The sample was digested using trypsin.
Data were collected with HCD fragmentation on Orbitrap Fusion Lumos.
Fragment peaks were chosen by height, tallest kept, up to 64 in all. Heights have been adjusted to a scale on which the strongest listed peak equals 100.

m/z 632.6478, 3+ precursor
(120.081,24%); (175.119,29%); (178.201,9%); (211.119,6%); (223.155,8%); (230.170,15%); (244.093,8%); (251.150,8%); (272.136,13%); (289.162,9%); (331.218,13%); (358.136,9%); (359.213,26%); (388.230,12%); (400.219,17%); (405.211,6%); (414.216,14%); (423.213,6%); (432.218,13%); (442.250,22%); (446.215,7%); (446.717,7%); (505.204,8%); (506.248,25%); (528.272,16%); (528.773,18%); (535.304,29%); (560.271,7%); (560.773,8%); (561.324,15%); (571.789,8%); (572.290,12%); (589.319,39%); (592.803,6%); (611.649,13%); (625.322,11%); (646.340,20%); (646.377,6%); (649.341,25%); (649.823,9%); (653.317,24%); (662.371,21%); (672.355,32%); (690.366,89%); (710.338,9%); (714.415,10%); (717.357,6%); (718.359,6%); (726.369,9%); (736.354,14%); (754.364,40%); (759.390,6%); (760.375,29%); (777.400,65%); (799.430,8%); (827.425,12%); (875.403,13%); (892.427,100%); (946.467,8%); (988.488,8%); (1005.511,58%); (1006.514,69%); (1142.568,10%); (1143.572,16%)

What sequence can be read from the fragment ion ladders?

The precursor at m/z 632.6478, charge 3+, has a neutral mass of 1894.922 Da.

y series, C-terminal residue first, counted from water plus a proton (19.018):
y1 175.119: +156.101 = R
y2 289.162: +114.043 = N
y3 388.230: +99.068 = V
y4 535.304: +147.074 = F
y5 649.341: +114.037 = N
y6 777.400: +128.059 = Q
y7 892.427: +115.027 = D
y8 1005.511: +113.084 = L/I
y9 1142.568: +137.057 = H
The last y ion falls 753.36 short of MH+, which corresponds to an open gap

Series: b; read from: N-terminus; start: a proton (1.007):
b1 359.213: +358.206 = E with the terminal +229.16
b2 506.248: +147.035 = M(+15.99)
b3 653.317: +147.069 = F
b4 754.364: +101.047 = T

The spectrum matches (+229.16)-EM(+15.99)FTHLDQNFVNR, whose calculated mass is 1894.920 Da. The mass differences alone cannot distinguish L from I.

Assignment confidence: 0.99
Fragment assignments: {"175.119": "y1+", "289.162": "y2+", "388.230": "y3+", "535.304": "y4+", "649.341": "y5+", "777.400": "y6+", "892.427": "y7+", "446.717": "y7++", "1005.511": "y8+", "1142.568": "y9+", "571.789": "y9++", "359.213": "b1+", "506.248": "b2+", "653.317": "b3+", "754.364": "b4+", "446.215": "b5++", "560.271": "b7++", "272.136": "y2-NH3+", "760.375": "y6-NH3+", "875.403": "y7-NH3+", "988.488": "y8-NH3+", "442.250": "b2-CH4SO+", "589.319": "b3-CH4SO+", "690.366": "b4-CH4SO+", "736.354": "b4-H2O+", "827.425": "b5-CH4SO+", "331.218": "a1+", "625.322": "a3+", "726.369": "a4+", "223.155": "int(HL-CO)", "244.093": "int(DQ)", "251.150": "int(HL)", "358.136": "int(DQN)", "505.204": "int(DQNF)", "120.081": "imm(F)", "230.170": "intact tag", "560.773": "b7++ iso1", "1006.514": "y8+ iso1"}